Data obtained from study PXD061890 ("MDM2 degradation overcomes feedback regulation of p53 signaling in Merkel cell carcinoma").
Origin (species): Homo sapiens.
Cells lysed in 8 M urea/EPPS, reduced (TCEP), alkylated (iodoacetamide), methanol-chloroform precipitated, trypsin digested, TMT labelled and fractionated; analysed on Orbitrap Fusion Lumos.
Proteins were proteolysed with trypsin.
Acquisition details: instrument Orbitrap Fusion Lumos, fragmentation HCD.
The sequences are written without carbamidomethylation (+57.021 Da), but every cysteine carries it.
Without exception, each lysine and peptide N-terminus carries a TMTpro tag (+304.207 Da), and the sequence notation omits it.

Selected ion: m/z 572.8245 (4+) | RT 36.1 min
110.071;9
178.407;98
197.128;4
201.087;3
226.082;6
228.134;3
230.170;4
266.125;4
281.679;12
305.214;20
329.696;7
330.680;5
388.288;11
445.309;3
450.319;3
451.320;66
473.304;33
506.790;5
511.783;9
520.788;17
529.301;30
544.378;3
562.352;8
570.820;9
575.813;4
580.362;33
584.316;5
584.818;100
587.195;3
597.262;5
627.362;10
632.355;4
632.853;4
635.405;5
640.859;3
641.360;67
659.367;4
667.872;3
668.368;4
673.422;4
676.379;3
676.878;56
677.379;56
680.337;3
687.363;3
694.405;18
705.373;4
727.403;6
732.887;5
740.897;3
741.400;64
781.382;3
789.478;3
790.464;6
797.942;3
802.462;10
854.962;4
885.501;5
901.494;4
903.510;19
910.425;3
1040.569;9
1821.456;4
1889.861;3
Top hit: PAVTETHQLAELNEK - 99%
Modified residues: only the fixed ones | Elemental formula: C88[13C]14H168N22[15N]4O32 | Theoretical neutral mass: 2287.2669 Da | Precursor error: +0.9 ppm | Share of listed intensity explained: 73% | Bond coverage: 12 of 14 | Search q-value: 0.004 | Measured neutral mass: 2287.269 Da
Peak assignments:
110.071: immonium H
201.087: AE internal
228.134: LN internal
266.125: HQ internal
281.679: y2-H2O++
305.214: intact tag
445.309: a2+
451.320: y1+
473.304: b2+
511.783: b7-H2O++
520.788: b7++
544.378: a3+
562.352: y2-H2O+
575.813: b8-H2O++
580.362: y2+
584.818: b8++
632.355: b9-H2O++
632.853: b9-NH3++
641.360: b9++
667.872: b10-H2O++
668.368: b10-NH3++
673.422: b4+
676.878: b10++
677.379: y3-NH3+
694.405: y3+
732.887: b11-NH3++
741.400: b11++
789.478: y4-H2O+
790.464: y4-NH3+
797.942: b12++
802.462: b5+
854.962: b13++
885.501: b6-H2O+
903.510: b6+
1040.569: b7+